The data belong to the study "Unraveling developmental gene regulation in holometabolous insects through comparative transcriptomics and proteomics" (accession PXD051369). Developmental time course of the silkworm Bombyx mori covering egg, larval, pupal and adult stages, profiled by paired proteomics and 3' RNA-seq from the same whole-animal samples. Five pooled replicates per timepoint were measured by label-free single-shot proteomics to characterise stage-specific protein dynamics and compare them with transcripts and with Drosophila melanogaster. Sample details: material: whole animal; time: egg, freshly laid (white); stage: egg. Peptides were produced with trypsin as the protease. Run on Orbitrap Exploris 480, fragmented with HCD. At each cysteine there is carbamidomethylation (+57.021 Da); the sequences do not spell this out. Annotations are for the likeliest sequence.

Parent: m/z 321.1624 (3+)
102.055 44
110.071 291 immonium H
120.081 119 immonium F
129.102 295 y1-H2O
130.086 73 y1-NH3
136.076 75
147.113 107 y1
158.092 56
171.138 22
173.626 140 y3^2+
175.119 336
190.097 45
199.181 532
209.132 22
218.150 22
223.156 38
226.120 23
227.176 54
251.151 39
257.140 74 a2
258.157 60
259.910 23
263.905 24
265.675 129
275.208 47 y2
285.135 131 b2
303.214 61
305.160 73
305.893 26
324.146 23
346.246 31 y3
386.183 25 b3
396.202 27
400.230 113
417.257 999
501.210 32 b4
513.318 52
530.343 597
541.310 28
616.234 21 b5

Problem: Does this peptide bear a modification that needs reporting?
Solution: No, there is none to report.

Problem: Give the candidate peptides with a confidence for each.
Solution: HFTDDAKK
Assignment confidence: almost certain, 99%

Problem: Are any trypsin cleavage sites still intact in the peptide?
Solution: 1 missed: after K7.

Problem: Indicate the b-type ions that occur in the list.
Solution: b2, b3, b4 and b5.